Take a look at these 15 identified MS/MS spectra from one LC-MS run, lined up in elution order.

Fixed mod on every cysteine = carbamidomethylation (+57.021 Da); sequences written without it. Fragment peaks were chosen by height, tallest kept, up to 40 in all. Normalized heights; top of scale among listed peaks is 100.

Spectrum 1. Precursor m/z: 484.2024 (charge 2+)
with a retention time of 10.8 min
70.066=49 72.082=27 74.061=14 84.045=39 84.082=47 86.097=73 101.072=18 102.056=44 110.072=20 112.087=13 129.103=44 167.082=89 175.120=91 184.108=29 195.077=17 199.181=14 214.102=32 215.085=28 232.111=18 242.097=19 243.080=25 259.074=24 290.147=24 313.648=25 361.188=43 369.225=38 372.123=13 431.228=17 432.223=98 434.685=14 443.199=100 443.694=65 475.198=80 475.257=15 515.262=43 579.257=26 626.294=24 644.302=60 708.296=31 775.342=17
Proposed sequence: QMEM[Oxidation]AADR (confidence 0.99)
Modifications: oxidation on M4; Protein: Pyruvate dehydrogenase E1 component subunit alpha (FUG_LOCUS407464, A0A2H3HTB8); Protein positions: 90-97; Protein's organism: Gibberella zeae; Order not shown by the fragments: Q1-M2
Peak labels: 84.045 [Imm-E-H2O], 101.072 [a1], 102.056 [Imm-E], 112.087 [Imm-R-NH3], 175.120 [y1], 232.111 [a2], 242.097 [b2-H2O], 243.080 [b2-NH3], 290.147 [y2], 361.188 [y3], 372.123 [b3-NH3], 432.223 [y4], 475.198 [prec-H2O++], 515.262 [y5-CH4SO], 579.257 [y5], 644.302 [y6-CH4SO], 708.296 [y6], 775.342 [y7-CH4SO]

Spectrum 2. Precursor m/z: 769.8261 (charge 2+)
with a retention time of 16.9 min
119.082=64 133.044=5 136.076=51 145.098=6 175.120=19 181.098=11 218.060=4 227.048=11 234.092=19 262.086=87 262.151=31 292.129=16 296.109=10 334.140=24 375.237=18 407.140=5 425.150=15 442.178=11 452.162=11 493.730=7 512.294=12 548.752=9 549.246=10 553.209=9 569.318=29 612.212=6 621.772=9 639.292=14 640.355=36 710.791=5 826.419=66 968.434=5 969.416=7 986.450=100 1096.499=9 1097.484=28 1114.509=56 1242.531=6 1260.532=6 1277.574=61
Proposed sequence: TCYQCGEAGHISR (confidence 0.99)
Modifications: only the fixed ones; Protein: CCHC-type domain-containing protein (FUG_LOCUS477486, A0A4U9ET18); Protein positions: 178-190; Protein's organism: Gibberella zeae; Order not shown by the fragments: T1-C2, G6-E7
Peak labels: 133.044 [Imm-C(cam)], 136.076 [Imm-Y], 175.120 [y1], 218.060 [int. CG], 234.092 [a2], 262.086 [b2], 262.151 [y2], 292.129 [int. YQ], 375.237 [y3], 407.140 [b3-H2O], 425.150 [b3], 452.162 [int. CYQ], 493.730 [y9++], 512.294 [y4], 548.752 [y10-H2O++], 549.246 [y10-NH3++], 553.209 [b4], 569.318 [y5], 639.292 [y11++], 640.355 [y6], 710.791 [y12-NH3++], 826.419 [y8], 968.434 [y9-H2O], 969.416 [y9-NH3], 986.450 [y9], 1096.499 [y10-H2O], 1097.484 [y10-NH3], 1114.509 [y10], 1277.574 [y11]

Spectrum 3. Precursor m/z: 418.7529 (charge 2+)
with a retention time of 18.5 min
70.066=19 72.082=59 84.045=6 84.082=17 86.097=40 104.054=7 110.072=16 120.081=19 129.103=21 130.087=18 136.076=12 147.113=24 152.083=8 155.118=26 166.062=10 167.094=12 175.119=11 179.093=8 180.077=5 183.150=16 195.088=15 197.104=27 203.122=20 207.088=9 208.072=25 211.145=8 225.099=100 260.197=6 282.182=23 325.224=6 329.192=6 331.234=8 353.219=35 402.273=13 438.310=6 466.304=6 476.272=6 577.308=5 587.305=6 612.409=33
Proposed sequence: SHPIAALK (confidence 0.99)
Modifications: none; Protein: Homoserine dehydrogenase (FUG_LOCUS306119, A0A2H3GQH8); Protein positions: 312-319; Protein's organism: Gibberella zeae; Order not shown by the fragments: S1-H2, P3-I4
Peak labels: 70.066 [Imm-P], 84.082 [Imm-K-NH3], 86.097 [Imm-L/I], 110.072 [Imm-H], 129.103 [y1-H2O], 130.087 [y1-NH3], 147.113 [y1], 183.150 [int. PI-CO], 197.104 [a2], 207.088 [b2-H2O], 211.145 [int. PI], 225.099 [b2], 260.197 [y2], 282.182 [int. PIA], 331.234 [y3], 353.219 [int. PIAA], 402.273 [y4], 466.304 [int. PIAAL], 577.308 [b6], 612.409 [y6]

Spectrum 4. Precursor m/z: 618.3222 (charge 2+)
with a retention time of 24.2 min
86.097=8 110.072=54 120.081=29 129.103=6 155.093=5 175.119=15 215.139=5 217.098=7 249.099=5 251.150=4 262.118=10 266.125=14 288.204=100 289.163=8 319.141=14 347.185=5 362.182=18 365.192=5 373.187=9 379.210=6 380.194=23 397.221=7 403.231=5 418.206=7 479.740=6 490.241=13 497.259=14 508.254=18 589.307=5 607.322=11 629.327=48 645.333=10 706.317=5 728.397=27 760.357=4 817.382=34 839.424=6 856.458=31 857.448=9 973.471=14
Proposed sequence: ELHQVPEDIR (confidence 0.99)
Modifications: none; Protein: Nudix hydrolase domain-containing protein (FUG_LOCUS72753, A0A4E9EAW1); Protein positions: 122-131; Protein's organism: Gibberella zeae; Order not shown by the fragments: E1-L2, P6-E7
Peak labels: 86.097 [Imm-L/I], 110.072 [Imm-H], 175.119 [y1], 215.139 [a2], 251.150 [int. LH], 266.125 [int. HQ], 288.204 [y2], 362.182 [b3-H2O], 365.192 [int. HQV], 379.210 [int. LHQ], 380.194 [b3], 403.231 [y3], 490.241 [b4-H2O], 497.259 [y8++], 508.254 [b4], 589.307 [b5-H2O], 607.322 [b5], 629.327 [y5], 728.397 [y6], 839.424 [y7-NH3], 856.458 [y7]
Likely also present: FNGVGDQVEGGR, 2+, precursor 617.79. Ions: 262.118 [b2], 289.163 [y3], 319.141 [b3], 418.206 [y4], 645.333 [y6], 760.357 [y7], 817.382 [b8], 973.471 [y10]

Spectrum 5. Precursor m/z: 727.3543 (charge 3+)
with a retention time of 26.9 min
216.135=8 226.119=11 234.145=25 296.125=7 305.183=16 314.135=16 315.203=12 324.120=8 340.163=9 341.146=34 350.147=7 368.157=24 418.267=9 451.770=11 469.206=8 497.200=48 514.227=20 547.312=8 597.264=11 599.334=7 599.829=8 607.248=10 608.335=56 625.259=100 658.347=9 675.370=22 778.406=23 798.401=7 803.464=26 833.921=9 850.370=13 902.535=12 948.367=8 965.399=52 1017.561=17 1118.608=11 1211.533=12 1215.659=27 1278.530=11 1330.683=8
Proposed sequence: [Acetyl]-TSHEQPQDPTDVKQEIASK (confidence 0.99)
Modifications: acetylation on the N-terminus; Protein: Aminoglycoside phosphotransferase domain-containing protein (FUG_LOCUS465473, A0A4U9EZH2); Protein positions: 2-20; Protein's organism: Gibberella zeae; Order not shown by the fragments: T1-H3, P6-Q7, S18-K19
Peak labels: 216.135 [y2-H2O], 226.119 [int. QP], 234.145 [y2], 296.125 [int. DPT-H2O], 305.183 [y3], 314.135 [int. DPT], 340.163 [a3], 341.146 [int. PQD], 350.147 [b3-H2O], 368.157 [b3], 418.267 [y4], 451.770 [y8++], 469.206 [a4], 497.200 [b4], 547.312 [y5], 597.264 [a5], 599.334 [y11-H2O++], 607.248 [b5-H2O], 608.335 [y11++], 625.259 [b5], 658.347 [y6-NH3], 675.370 [y6], 778.406 [y14++], 803.464 [y7], 833.921 [y15-NH3++], 850.370 [b7], 902.535 [y8], 948.367 [b8-NH3], 965.399 [b8], 1017.561 [y9], 1118.608 [y10], 1215.659 [y11], 1278.530 [b11], 1330.683 [y12]

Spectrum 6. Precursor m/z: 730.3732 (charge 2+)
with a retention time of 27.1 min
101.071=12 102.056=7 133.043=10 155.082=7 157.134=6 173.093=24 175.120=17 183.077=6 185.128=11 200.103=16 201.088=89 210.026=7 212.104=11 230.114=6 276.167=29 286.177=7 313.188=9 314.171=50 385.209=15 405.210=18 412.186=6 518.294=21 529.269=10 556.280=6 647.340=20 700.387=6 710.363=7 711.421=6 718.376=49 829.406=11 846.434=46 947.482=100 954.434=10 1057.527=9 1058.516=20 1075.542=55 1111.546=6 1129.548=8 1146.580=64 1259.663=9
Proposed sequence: AEIAQTQAEIETR (confidence 0.99)
Modifications: none; Protein: Probable kinetochore protein SPC25 (SPC25, Q4IMM0); Protein positions: 132-144; Protein's organism: Gibberella zeae; Order not shown by the fragments: A1-E2
Peak labels: 101.071 [Imm-Q], 102.056 [Imm-E], 157.134 [int. IA-CO], 173.093 [a2], 175.120 [y1], 183.077 [b2-H2O], 185.128 [int. IA], 200.103 [int. AQ], 201.088 [b2], 212.104 [int. QT-H2O], 230.114 [int. QT], 276.167 [y2], 286.177 [a3], 313.188 [int. IAQ], 314.171 [b3], 385.209 [b4], 405.210 [y3], 518.294 [y4], 529.269 [y9-H2O++], 647.340 [y5], 718.376 [y6], 829.406 [y7-NH3], 846.434 [y7], 947.482 [y8], 1057.527 [y9-H2O], 1058.516 [y9-NH3], 1075.542 [y9], 1129.548 [y10-NH3], 1146.580 [y10], 1259.663 [y11]

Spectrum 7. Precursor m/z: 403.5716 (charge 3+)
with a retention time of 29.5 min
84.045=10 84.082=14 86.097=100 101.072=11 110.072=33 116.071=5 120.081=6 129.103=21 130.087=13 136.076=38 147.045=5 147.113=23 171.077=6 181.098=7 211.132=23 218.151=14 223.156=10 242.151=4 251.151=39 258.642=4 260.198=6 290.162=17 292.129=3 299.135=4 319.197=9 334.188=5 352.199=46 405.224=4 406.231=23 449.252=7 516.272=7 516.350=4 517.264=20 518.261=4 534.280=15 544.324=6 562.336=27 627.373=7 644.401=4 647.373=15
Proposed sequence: HLTPLLQSTAK (confidence 0.99)
Modifications: none; Protein: Oxidoreductase (FUG_LOCUS18660, A0A2H3GMG6); Protein positions: 152-162; Protein's organism: Gibberella zeae; Order not shown by the fragments: H1-L2, L6-Q7
Peak labels: 84.045 [Imm-Q-NH3], 84.082 [Imm-K-NH3], 86.097 [Imm-L/I], 101.072 [Imm-Q], 110.072 [Imm-H], 129.103 [y1-H2O], 130.087 [y1-NH3], 147.113 [y1], 218.151 [y2], 223.156 [a2], 242.151 [int. LQ], 251.151 [b2], 258.642 [y5-H2O++], 319.197 [y3], 334.188 [b3-H2O], 352.199 [b3], 406.231 [y4], 449.252 [b4], 517.264 [y5-NH3], 544.324 [b5-H2O], 562.336 [b5], 647.373 [y6]

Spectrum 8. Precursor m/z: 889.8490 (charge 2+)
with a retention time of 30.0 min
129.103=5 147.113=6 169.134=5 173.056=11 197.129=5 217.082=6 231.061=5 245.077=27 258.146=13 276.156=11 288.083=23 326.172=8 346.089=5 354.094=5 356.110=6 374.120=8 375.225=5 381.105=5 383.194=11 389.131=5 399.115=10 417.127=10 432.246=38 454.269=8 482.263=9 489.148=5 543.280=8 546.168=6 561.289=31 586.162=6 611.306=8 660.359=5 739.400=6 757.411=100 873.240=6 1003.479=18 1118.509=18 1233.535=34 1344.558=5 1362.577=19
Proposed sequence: GDDEEDDDMPVEGVEK (confidence 0.99)
Modifications: none; Protein: RWD domain-containing protein (FUG_LOCUS257748, A0A2H3FTN2); Protein positions: 207-222; Protein's organism: Gibberella zeae; Order not shown by the fragments: G1-D2, D8-M9
Peak labels: 129.103 [y1-H2O], 147.113 [y1], 169.134 [int. PV-CO], 173.056 [b2], 197.129 [int. PV], 217.082 [int. DE-CO], 231.061 [int. DD], 245.077 [int. DE], 258.146 [y2-H2O], 276.156 [y2], 288.083 [b3], 326.172 [int. PVE], 346.089 [int. DDD], 356.110 [int. DEE-H2O], 374.120 [int. DEE], 375.225 [y3], 383.194 [int. PVEG], 389.131 [a4], 399.115 [b4-H2O], 417.127 [b4], 432.246 [y4], 482.263 [int. PVEGV], 489.148 [int. DDEE], 543.280 [y5-H2O], 546.168 [b5], 561.289 [y5], 611.306 [int. PVEGVE], 660.359 [y6], 739.400 [y7-H2O], 757.411 [y7], 873.240 [b8-H2O], 1003.479 [y9], 1118.509 [y10], 1233.535 [y11], 1344.558 [y12-H2O], 1362.577 [y12]

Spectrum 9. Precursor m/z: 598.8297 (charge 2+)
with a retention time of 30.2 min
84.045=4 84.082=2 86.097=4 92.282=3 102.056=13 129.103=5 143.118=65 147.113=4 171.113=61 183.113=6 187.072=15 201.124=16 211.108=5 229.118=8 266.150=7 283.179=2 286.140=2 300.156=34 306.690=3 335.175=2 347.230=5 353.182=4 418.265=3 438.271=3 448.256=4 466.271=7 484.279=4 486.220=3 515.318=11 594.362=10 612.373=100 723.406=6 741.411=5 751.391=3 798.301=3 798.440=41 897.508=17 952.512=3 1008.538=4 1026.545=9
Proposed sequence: AVEVGEPPASIK (confidence 0.99)
Modifications: none; Order not shown by the fragments: A1-V2, S10-I11
Peak labels: 84.045 [Imm-E-H2O], 84.082 [Imm-K-NH3], 86.097 [Imm-L/I], 102.056 [Imm-E], 129.103 [y1-H2O], 143.118 [a2], 147.113 [y1], 171.113 [b2], 183.113 [int. SI-H2O], 187.072 [int. GE], 201.124 [int. SI], 211.108 [int. VE-H2O], 229.118 [int. VE], 266.150 [int. PPA], 286.140 [int. EVG], 300.156 [b3], 306.690 [y6++], 347.230 [y3], 353.182 [int. PPAS], 418.265 [y4], 515.318 [y5], 594.362 [y6-H2O], 612.373 [y6], 723.406 [y7-H2O], 741.411 [y7], 798.440 [y8], 897.508 [y9], 1008.538 [y10-H2O], 1026.545 [y10]

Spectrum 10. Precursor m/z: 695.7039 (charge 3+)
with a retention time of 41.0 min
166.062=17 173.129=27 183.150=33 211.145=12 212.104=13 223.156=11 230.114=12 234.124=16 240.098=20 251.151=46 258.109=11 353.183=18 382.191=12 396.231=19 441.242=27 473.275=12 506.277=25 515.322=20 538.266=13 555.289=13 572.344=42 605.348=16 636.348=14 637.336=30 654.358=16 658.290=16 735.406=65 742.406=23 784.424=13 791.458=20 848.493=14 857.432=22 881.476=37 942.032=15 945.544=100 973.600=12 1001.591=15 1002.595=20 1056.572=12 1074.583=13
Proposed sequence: QQLANVAGTQEPIYGPSAIK (confidence 0.90)
Modifications: none; Protein: Ceramide-binding protein SVF1 (SVF1, Q4ICI6); Protein positions: 7-26; Protein's organism: Gibberella zeae; Order not shown by the fragments: Q1-A4, A7-Q10, P16-K20
Peak labels: 183.150 [int. PI-CO], 211.145 [int. PI], 212.104 [int. TQ-H2O], 230.114 [int. TQ], 240.098 [b2-NH3], 258.109 [int. QE], 353.183 [b3-NH3], 441.242 [b4], 473.275 [y9++], 515.322 [y5], 538.266 [b5-NH3], 555.289 [b5], 572.344 [y6], 636.348 [b6-H2O], 637.336 [b6-NH3], 654.358 [b6], 735.406 [y7], 848.493 [y8], 945.544 [y9], 1056.572 [y10-H2O], 1074.583 [y10]
Likely also present: LHMEFDQNDVDHVTVMR, 3+, precursor 695.99. Ions: 251.151 [b2], 382.191 [b3], 506.277 [y4], 605.348 [y5], 742.406 [y6], 857.432 [y7]

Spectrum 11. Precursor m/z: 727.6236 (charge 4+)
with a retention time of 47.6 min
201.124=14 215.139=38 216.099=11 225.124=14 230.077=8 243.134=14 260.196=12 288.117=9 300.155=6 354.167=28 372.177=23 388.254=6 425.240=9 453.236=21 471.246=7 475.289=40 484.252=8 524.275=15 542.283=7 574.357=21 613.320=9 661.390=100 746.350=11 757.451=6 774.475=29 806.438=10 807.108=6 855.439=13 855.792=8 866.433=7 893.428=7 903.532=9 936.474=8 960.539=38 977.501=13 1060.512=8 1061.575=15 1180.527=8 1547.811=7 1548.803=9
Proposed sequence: EIEVAAQNVYDKPNGAFTGEISVSQLK (confidence 0.99)
Modifications: none; Protein: Triosephosphate isomerase (FUG_LOCUS103904, A0A2H3G528); Protein positions: 57-83; Protein's organism: Gibberella zeae; Order not shown by the fragments: E1-I2, Q7-V9, Y10-K12, P13-T18, G19-E20, L26-K27
Peak labels: 201.124 [int. IS], 215.139 [a2], 216.099 [int. SQ], 225.124 [b2-H2O], 243.134 [b2], 260.196 [y2], 288.117 [int. TGE], 300.155 [int. EVA], 354.167 [b3-H2O], 372.177 [b3], 388.254 [y3], 453.236 [b4-H2O], 471.246 [b4], 475.289 [y4], 524.275 [b5-H2O], 542.283 [b5], 574.357 [y5], 613.320 [b6], 661.390 [y6], 757.451 [y7-NH3], 774.475 [y7], 936.474 [b9-H2O], 960.539 [y9], 977.501 [y18++], 1547.811 [y15], 1548.803 [y15 13C]

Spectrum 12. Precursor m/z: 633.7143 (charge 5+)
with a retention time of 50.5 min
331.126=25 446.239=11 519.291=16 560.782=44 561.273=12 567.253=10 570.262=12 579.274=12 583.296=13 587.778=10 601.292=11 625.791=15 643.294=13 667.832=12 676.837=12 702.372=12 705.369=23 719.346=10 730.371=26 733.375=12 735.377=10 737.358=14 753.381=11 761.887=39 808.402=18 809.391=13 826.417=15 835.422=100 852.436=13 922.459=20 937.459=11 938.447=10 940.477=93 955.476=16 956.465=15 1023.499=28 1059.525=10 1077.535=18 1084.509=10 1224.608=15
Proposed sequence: NSEFAGIAHETQPIFGIQFHPEISHTEK (confidence 0.90)
Modifications: none; Order not shown by the fragments: N1-E3, F4-I7, A8-T11, P13-I14, P21-I23, S24-K28
Peak labels: 331.126 [b3], 446.239 [int. FGIQ], 570.262 [b11-H2O++], 579.274 [b11++], 601.292 [y5], 643.294 [b12++], 667.832 [y11-H2O++], 676.837 [y11++], 719.346 [b7], 733.375 [y12++], 753.381 [y13-NH3++], 761.887 [y13++], 826.417 [y14-H2O++], 835.422 [y14++], 922.459 [y8-H2O], 940.477 [y8], 1059.525 [y9-H2O], 1077.535 [y9], 1224.608 [y10]

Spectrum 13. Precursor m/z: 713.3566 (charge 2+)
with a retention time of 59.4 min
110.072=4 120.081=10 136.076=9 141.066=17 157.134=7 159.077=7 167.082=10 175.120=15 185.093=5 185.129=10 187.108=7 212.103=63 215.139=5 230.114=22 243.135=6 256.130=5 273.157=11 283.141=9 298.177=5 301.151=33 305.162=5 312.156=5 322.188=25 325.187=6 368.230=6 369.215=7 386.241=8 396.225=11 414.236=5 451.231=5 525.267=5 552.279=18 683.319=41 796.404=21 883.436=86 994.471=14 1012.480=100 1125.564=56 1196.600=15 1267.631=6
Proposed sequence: GTAALESLMTEFR (confidence 0.99)
Modifications: none; Protein: Probable endonuclease LCL3 (FUG_LOCUS55325, A0A2H3G8M2); Protein positions: 669-681; Protein's organism: Gibberella zeae; Order not shown by the fragments: G1-T2
Peak labels: 120.081 [Imm-F], 141.066 [b2-H2O], 157.134 [int. AL-CO], 159.077 [b2], 175.120 [y1], 185.129 [int. AL], 212.103 [b3-H2O], 215.139 [int. LE-CO], 230.114 [b3], 243.135 [int. LE], 273.157 [a4], 283.141 [b4-H2O], 301.151 [b4], 305.162 [y2-NH3], 322.188 [y2], 386.241 [a5], 396.225 [b5-H2O], 414.236 [b5], 451.231 [y3], 525.267 [b6-H2O], 552.279 [y4], 683.319 [y5], 796.404 [y6], 883.436 [y7], 994.471 [y8-H2O], 1012.480 [y8], 1125.564 [y9], 1196.600 [y10], 1267.631 [y11]

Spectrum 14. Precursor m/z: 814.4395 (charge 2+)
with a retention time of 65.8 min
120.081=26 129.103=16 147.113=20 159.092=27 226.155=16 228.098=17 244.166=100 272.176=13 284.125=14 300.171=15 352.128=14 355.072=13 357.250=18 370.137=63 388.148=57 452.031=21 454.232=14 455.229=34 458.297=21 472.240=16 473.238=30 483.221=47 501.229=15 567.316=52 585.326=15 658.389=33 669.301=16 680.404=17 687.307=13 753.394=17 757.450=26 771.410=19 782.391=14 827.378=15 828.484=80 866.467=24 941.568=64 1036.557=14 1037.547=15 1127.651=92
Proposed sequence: DGTGGIWIAVAETIPK (confidence 0.99)
Modifications: none; Protein: Amine oxidase domain-containing protein (FUG_LOCUS355956, A0A2H3FLX4); Protein positions: 214-229; Protein's organism: Gibberella zeae; Order not shown by the fragments: D1-G5, V10-E12
Peak labels: 129.103 [y1-H2O], 147.113 [y1], 159.092 [Imm-W], 226.155 [y2-H2O], 244.166 [y2], 272.176 [int. IW-CO], 300.171 [int. IW], 357.250 [y3], 370.137 [b5-H2O], 388.148 [b5], 458.297 [y4], 473.238 [a6], 483.221 [b6-H2O], 501.229 [b6], 669.301 [b7-H2O], 687.307 [b7], 757.450 [y7], 782.391 [b8-H2O], 828.484 [y8], 941.568 [y9], 1127.651 [y10]

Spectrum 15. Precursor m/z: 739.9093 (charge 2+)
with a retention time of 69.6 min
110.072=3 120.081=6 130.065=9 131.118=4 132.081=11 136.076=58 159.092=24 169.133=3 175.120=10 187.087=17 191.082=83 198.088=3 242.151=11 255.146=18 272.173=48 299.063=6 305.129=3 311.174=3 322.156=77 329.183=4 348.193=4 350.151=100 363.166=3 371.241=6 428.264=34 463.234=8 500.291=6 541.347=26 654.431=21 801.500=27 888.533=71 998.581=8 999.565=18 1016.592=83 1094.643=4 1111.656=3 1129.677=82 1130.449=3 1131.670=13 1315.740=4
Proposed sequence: YWIQSFLLGVPR (confidence 0.99)
Modifications: none; Protein: Decapping nuclease RAI1 (RAI1, Q4I613); Protein positions: 260-271; Protein's organism: Gibberella zeae; Order not shown by the fragments: Y1-W2
Peak labels: 120.081 [Imm-F], 136.076 [Imm-Y], 159.092 [Imm-W], 175.120 [y1], 242.151 [int. IQ], 255.146 [y2-NH3], 272.173 [y2], 311.174 [int. IQS-H2O], 322.156 [a2], 329.183 [int. IQS], 348.193 [int. SFL], 350.151 [b2], 363.166 [int. QSF], 371.241 [y3], 428.264 [y4], 463.234 [b3], 500.291 [y9-NH3++], 541.347 [y5], 654.431 [y6], 801.500 [y7], 888.533 [y8], 998.581 [y9-H2O], 999.565 [y9-NH3], 1016.592 [y9], 1111.656 [y10-H2O], 1129.677 [y10]

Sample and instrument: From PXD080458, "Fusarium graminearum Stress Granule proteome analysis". Species: Fusarium graminearum. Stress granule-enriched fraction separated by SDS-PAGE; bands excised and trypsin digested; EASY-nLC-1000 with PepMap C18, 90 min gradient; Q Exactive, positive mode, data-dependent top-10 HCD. Sample conditions: extract: stress granule-enriched fraction. Digestion was done with trypsin. Measured on Q Exactive.